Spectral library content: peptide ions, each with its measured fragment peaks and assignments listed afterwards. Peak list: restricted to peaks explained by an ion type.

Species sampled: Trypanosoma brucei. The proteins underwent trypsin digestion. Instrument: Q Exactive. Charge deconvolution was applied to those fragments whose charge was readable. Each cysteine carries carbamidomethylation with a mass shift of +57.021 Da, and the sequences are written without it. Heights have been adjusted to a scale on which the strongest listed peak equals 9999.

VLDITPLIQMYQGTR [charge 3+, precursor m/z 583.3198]
101.0716 [1456] Imm-Q
104.0530 [4223] Imm-M
136.0757 [9999] Imm-Y
175.1189 [5818] y1
185.1653 [7986] a2
213.1597 [2197] b2
333.1858 [1034] y3
452.2873 [1117] int PLIQ
461.2478 [833] y4
624.3102 [6103] y5
866.3801 [842] y7-NH3
883.4081 [1693] y7
Reliability: 0.99

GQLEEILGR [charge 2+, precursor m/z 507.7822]
101.0714 [692] Imm-Q
102.0553 [687] Imm-E
158.0924 [713] a2
169.0609 [3130] b2-NH3
171.1128 [192] int LG
175.1192 [1819] y1
186.0875 [7529] b2
199.1804 [435] int IL-CO
215.1390 [900] int LE-CO
225.1232 [210] int LE-H2O
227.1750 [245] int IL
232.1401 [1576] y2
242.1496 [463] int QL
243.1337 [921] int LE
282.1439 [167] b3-NH3
299.1719 [899] b3
328.1987 [441] y3-NH3
345.2246 [2214] y3
354.1657 [242] int LEE-H2O
372.1758 [809] int LEE
458.3096 [2517] y4
470.2653 [202] y8-H2O^2+
485.2622 [177] int LEEI
569.3431 [759] y5-H2O
587.3521 [5839] y5
698.3851 [1022] y6-H2O
716.3936 [7641] y6
829.4782 [9999] y7
Reliability: 0.99

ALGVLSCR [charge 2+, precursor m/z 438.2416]
112.0875 [595] Imm-R-NH3
157.1338 [5937] a2
158.0926 [692] y1-NH3
175.1194 [3663] y1
185.1288 [1986] b2
242.1500 [1841] b3
422.1834 [2246] y3
535.2670 [5167] y4
634.3347 [1075] y5
691.3555 [9999] y6
Reliability: 0.99